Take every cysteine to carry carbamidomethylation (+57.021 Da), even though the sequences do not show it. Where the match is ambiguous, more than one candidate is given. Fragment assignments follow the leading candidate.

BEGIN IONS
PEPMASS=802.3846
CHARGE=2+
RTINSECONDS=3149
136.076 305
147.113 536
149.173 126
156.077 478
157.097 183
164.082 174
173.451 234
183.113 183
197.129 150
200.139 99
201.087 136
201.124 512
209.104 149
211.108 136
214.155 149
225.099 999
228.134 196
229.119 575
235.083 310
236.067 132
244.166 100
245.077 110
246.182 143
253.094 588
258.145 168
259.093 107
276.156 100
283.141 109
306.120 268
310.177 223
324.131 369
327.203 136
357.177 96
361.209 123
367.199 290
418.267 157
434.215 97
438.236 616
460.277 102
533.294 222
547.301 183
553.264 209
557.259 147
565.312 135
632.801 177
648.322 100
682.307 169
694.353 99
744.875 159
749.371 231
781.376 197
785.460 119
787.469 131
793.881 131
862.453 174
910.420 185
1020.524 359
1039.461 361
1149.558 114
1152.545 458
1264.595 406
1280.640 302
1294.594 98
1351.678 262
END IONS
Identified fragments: 147.11 y1 | 310.18 y2 | 367.20 y3 | 438.24 y4 | 553.26 y5 | 682.31 y6 | 781.38 y7 | 910.42 y8 | 1039.46 y9 | 1152.55 y10 | 1280.64 y11 | 1351.68 y12 | 744.88 y13 2+ | 253.09 b2 | 324.13 b3 | 565.31 b5 | 694.35 b6 | 1294.59 b12 | 235.08 b2-H2O | 236.07 b2-NH3 | 306.12 b3-H2O | 434.22 b4-H2O | 547.30 b5-H2O | 225.10 a2 | 200.14 int AK | 201.12 int EV-CO | 209.10 int HA | 211.11 int EV-H2O | 229.12 int EV | 245.08 int ED | 259.09 int EE | 136.08 imm Y
Candidate: N(deam)HAKLEEVEDAGYK
Estimated probability: 99%
Formula: C69H106N18O26 | Theoretical neutral mass: 1602.7526 Da | Share of listed intensity explained: 62% | Bonds covered: 13 of 13 | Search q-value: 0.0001 | Observed mass: 1602.755 Da | Residues the ladder does not order: none

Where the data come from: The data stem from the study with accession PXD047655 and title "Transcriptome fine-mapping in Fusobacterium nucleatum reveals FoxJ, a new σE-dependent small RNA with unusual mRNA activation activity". The biological source of the sample is Fusobacterium nucleatum subsp. nucleatum ATCC 23726. Peptides were produced with trypsin as the protease. How were the spectra acquired? On Orbitrap Fusion, using HCD.